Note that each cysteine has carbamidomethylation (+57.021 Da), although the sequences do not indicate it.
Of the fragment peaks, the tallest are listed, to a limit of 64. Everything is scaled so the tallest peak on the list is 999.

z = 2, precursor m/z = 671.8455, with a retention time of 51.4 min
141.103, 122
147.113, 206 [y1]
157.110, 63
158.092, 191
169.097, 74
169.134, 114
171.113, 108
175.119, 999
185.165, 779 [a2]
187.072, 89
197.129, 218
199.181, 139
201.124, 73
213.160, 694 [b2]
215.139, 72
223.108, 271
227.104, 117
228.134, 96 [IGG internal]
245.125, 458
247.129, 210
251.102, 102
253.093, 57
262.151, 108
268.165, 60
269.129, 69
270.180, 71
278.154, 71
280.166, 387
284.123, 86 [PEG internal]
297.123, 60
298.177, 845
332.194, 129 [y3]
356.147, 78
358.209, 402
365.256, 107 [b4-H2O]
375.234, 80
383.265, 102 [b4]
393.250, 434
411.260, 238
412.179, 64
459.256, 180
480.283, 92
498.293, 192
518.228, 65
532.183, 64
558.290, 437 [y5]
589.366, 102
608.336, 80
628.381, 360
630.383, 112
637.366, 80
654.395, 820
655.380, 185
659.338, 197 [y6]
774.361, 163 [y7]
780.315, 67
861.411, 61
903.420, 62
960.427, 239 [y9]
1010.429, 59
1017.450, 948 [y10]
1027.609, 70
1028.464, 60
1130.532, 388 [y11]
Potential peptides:
1. VLIGGEDTPEGQK | very strong
PTMs: none; Molecular formula: C57H95N15O22; Theoretical neutral mass: 1341.6776 Da; Bond coverage: 8 of 12; From protein: UDP-glucose 6-dehydrogenase (101740272, A0A8R2AJW8); Taxon: Bombyx mori; Measured neutral mass: 1341.676 Da; Order taken from the database: V1-L2, G5-E6, P9-E10, G11-Q12

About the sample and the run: Organism of origin: Bombyx mori. Sample details: material: whole animal; time: egg, freshly laid (white); stage: egg. The proteins underwent trypsin digestion. MS/MS on Orbitrap Exploris 480, fragmentation by HCD.